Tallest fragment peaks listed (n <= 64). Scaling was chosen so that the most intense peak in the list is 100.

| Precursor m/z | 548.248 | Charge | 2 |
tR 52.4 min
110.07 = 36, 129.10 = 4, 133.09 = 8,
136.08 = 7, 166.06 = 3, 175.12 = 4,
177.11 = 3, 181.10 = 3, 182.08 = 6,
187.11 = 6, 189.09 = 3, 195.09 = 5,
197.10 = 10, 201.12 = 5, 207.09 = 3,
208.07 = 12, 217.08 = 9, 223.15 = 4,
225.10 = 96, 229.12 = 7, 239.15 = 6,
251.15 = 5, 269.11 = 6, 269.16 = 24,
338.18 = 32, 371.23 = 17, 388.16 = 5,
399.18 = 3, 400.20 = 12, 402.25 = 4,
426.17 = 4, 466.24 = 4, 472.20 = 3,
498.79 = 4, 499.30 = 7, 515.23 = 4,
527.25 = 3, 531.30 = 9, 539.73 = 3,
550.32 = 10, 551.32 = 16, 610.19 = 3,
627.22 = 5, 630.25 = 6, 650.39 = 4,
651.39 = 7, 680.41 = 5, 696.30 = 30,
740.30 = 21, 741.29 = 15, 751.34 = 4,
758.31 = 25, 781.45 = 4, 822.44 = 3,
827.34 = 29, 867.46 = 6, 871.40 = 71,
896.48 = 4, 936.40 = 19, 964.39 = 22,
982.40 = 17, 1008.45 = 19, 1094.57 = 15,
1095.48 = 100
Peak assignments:
  269.16 y2 +HL
  400.20 y3 +M
  515.23 y4 +D
  630.25 y5 +D
  758.31 y6 +Q
  871.40 y7 +I
  1008.45 y8 +H
  225.10 b2 +SH
  338.18 b3 +I
  466.24 b4 +Q
  696.30 b6 +DD
  827.34 b7 +M
  964.39 b8 +H
  251.15 y2-H2O
  740.30 y6-H2O
  741.29 y6-NH3
  207.09 b2-H2O
  197.10 a2
  936.40 a8
  539.73 precursor-NH3^2+
  1095.48 precursor
  269.11 int MH
  472.20 int IQDD
  110.07 H immonium
Assignment: SHIQDDMHL
Posterior probability: 0.99
Mods: none; Formula: C45H70N14O16S; Backbone bonds with an ion: 8 of 8; Protein's organism: Homo sapiens

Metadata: Sample: Homo sapiens. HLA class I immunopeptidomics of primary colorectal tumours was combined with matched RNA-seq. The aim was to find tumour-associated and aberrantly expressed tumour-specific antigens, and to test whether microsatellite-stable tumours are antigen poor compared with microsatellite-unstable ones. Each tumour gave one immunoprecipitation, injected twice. Sample details: material: primary tumor tissue (colon); clinical group: colorectal adenocarcinoma; extract: HLA class I peptides (W6/32 immunoprecipitation). A protease was not used on the sample before the peptides were measured. The instrument in this experiment was Orbitrap Ascend.